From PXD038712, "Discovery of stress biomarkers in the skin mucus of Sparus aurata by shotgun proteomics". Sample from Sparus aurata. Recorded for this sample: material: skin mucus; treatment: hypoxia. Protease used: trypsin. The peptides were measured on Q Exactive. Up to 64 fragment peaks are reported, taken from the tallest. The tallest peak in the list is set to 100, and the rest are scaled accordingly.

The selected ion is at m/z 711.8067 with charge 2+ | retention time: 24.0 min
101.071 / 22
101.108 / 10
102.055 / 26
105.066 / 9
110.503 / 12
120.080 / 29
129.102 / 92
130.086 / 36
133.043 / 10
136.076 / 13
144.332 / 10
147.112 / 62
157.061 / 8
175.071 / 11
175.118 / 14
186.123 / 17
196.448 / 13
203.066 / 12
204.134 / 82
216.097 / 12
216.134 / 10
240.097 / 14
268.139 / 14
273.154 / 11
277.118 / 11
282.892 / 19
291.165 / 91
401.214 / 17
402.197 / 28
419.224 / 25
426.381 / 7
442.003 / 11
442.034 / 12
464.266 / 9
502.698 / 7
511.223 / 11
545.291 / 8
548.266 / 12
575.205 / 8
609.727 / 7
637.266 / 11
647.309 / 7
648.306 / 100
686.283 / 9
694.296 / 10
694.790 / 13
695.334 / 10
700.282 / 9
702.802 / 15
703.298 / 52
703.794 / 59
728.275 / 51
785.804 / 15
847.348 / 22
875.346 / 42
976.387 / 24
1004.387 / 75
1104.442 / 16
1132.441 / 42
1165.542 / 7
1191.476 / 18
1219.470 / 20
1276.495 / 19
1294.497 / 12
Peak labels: 147.112 = y1 +K, 204.134 = y2 +G, 291.165 = y3 +S, 419.224 = y4 +Q, 548.266 = y5 +E, 695.334 = y6 +F, 268.139 = b2 +[Gln->pyro-Glu]-QR, 511.223 = b4 +EN, 728.275 = b6 +GC[Carbamidomethyl], 875.346 = b7 +F, 1004.387 = b8 +E, 502.698 = b8²⁺, 1132.441 = b9 +Q, 1219.470 = b10 +S, 1276.495 = b11 +G, 129.102 = y1-H2O, 130.086 = y1-NH3, 186.123 = y2-H2O, 273.154 = y3-H2O, 401.214 = y4-H2O, 402.197 = y4-NH3, 700.282 = a6, 847.348 = a7, 976.387 = a8, 1104.442 = a9, 1191.476 = a10, 702.802 = p-H2O²⁺, 703.298 = p-NH3²⁺, 216.097 = QS internal, 277.118 = FE internal, 101.071 = imm Q, 101.108 = imm K, 102.055 = imm E, 120.080 = imm F, 133.043 = imm C(cam), 703.794 = p-NH3²⁺ 13C
Peptide matches: {"[Gln->pyro-Glu]-QRENGC[Carbamidomethyl]FEQSGK": "99%"}
PTMs: cyclisation to pyroglutamate on the N-terminus and carbamidomethylation on C6 | Monoisotopic mass: 1421.5994 Da | Precursor error: -0.4 ppm | Measured neutral mass: 1421.599 Da | Residues the ladder does not order: Q1-R2, E3-N4, G5-C6